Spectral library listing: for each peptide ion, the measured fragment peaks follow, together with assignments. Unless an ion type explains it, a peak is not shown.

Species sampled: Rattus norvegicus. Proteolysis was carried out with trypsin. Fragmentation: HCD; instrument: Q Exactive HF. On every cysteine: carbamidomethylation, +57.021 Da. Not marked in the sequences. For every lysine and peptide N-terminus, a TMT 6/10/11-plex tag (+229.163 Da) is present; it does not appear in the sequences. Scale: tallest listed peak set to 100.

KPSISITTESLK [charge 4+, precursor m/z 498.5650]
mass_to_charge=102.055, abundance=16, label=immonium E
mass_to_charge=167.081, abundance=4, label=PS-18 internal
mass_to_charge=173.129, abundance=13, label=SI-28 internal
mass_to_charge=185.092, abundance=7, label=PS internal
mass_to_charge=201.124, abundance=3, label=SI internal
mass_to_charge=203.103, abundance=5, label=TT internal
mass_to_charge=230.171, abundance=26, label=intact tag
mass_to_charge=231.098, abundance=5, label=TE internal
mass_to_charge=245.185, abundance=3, label=y2(2+)
mass_to_charge=376.276, abundance=100, label=y1
mass_to_charge=386.260, abundance=8, label=b3(2+)
mass_to_charge=442.803, abundance=16, label=b4(2+)
mass_to_charge=477.315, abundance=16, label=b5-18(2+)
mass_to_charge=486.319, abundance=72, label=b5(2+)
mass_to_charge=489.361, abundance=31, label=y2
mass_to_charge=533.857, abundance=5, label=b6-18(2+)
mass_to_charge=542.861, abundance=37, label=b6(2+)
mass_to_charge=558.388, abundance=3, label=y3-18
mass_to_charge=576.393, abundance=50, label=y3
mass_to_charge=584.380, abundance=25, label=b7-18(2+)
mass_to_charge=593.385, abundance=30, label=b7(2+)
mass_to_charge=634.904, abundance=22, label=b8-18(2+)
mass_to_charge=643.910, abundance=10, label=b8(2+)
mass_to_charge=687.425, abundance=7, label=y4-18
mass_to_charge=699.418, abundance=4, label=b9-18(2+)
mass_to_charge=705.436, abundance=12, label=y4
mass_to_charge=708.431, abundance=12, label=b9(2+)
mass_to_charge=742.941, abundance=10, label=b10-18(2+)
mass_to_charge=751.946, abundance=4, label=b10(2+)
mass_to_charge=752.450, abundance=4, label=b10(2+) 13C
mass_to_charge=806.484, abundance=5, label=y5
Est. probability: 99%